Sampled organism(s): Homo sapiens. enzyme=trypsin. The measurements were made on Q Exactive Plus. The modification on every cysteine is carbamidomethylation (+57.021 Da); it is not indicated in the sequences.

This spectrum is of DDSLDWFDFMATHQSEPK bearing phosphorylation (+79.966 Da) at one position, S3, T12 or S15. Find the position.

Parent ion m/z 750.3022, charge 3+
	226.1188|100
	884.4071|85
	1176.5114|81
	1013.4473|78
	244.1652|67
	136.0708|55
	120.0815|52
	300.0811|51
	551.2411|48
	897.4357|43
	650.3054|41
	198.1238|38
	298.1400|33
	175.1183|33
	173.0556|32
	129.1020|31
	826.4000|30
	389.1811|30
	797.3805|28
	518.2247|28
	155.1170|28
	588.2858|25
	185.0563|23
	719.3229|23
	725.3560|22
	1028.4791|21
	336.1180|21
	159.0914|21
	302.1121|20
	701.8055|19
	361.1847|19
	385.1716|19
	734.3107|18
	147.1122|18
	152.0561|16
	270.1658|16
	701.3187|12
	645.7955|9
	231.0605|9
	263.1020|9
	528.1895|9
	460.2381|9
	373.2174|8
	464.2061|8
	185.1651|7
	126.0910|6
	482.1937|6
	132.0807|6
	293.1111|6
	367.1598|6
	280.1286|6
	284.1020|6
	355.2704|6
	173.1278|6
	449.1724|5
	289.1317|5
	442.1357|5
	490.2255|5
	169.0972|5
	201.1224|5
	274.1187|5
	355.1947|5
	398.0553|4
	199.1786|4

The modification sits at S3, so the peptide is DDS[Phospho]LDWFDFMATHQSEPK. There is a fit between y12²⁺ at 719.3229, y7 at 826.4000 and y8 at 897.4357 and S3, and none between y12²⁺ at 719.3229, y7 at 826.4000 and y8 at 897.4357 and T12. The fragment evidence, y12²⁺ at 719.3229, y7 at 826.4000 and y8 at 897.4357, agrees with S3 but not with S15.

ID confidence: firm
Fragment assignments: 147.1122 is y1, 244.1652 is y2, 460.2381 is y4, 725.3560 is y6, 826.4000 is y7, 897.4357 is y8, 1028.4791 is y9, 645.7955 is y11²⁺, 719.3229 is y12²⁺, 231.0605 is b2, 398.0553 is b3, 129.1020 is y1-H2O, 355.1947 is y3-H2O, 300.0811 is b3-H3PO4, 528.1895 is b5-H3PO4, 482.1937 is internal HQSE, 120.0815 is F immonium, 159.0914 is W immonium